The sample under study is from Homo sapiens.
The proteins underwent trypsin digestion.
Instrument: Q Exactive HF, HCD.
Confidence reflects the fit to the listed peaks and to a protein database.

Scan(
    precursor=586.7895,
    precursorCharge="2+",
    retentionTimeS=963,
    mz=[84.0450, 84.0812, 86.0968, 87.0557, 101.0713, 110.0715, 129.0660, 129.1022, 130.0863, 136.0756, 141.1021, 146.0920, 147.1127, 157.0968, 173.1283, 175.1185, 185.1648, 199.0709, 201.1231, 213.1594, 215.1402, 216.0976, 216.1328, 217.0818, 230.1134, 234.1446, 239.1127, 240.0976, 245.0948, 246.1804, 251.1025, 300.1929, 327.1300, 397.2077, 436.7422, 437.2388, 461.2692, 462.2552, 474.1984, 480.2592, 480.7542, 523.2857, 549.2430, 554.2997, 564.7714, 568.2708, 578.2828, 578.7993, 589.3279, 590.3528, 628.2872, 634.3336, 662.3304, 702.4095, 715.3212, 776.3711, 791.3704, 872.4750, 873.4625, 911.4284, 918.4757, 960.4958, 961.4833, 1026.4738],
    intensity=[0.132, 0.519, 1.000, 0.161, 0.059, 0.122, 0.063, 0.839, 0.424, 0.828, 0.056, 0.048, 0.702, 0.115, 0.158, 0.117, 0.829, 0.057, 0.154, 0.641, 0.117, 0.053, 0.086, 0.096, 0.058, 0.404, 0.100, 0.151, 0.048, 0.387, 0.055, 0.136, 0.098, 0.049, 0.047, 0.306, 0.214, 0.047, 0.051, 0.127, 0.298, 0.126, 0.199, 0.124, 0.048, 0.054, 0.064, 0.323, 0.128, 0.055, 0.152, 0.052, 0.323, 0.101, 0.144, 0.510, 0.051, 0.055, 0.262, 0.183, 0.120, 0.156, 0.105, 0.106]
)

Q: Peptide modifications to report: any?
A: No reportable modification.

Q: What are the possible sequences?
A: RSTCTINYSK [high]

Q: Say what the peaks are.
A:
84.08	immonium K-NH3
86.10	immonium L/I
87.06	immonium N
129.10	y_1-H2O
130.09	y_1-NH3
136.08	immonium Y
147.11	y_1
216.13	y_2-H2O
234.14	y_2
397.21	y_3
549.24	b_5
634.33	a_6
662.33	b_6
776.37	b_7
911.43	y_8-H2O
1026.47	b_9

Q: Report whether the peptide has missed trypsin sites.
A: The missed-cleavage count is 1, with no cut after R1.